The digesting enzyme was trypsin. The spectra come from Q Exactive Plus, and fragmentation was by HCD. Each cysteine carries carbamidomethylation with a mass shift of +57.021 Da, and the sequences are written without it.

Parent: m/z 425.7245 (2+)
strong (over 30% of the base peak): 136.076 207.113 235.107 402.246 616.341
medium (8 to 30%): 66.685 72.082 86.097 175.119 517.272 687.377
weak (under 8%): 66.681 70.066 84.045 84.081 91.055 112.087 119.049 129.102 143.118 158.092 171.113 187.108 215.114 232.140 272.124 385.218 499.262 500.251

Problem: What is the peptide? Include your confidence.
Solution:
* YAVDGLGR	secure

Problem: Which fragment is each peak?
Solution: V immonium (72.082); L/I immonium (86.097); R-NH3 immonium (112.087); Y immonium (136.076); int(AV-CO) (143.118); y1-NH3 (158.092); int(AV) (171.113); y1 (175.119); a2 (207.113); y2-NH3 (215.114); y2 (232.140); b2 (235.107); int(VDG) (272.124); y4-NH3 (385.218); y4 (402.246); y5-H2O (499.262); y5 (517.272); y6 (616.341); y7 (687.377)

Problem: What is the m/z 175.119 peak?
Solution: Ion y1 is the peak at m/z 175.119: the last residue (R), charge 1+.

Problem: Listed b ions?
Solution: b2.

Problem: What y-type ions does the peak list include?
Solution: y1, y2, y4, y5, y6 and y7.

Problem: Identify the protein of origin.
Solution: NADH-quinone oxidoreductase (nuoG, A0A0H3C8S6), residues 263 to 270.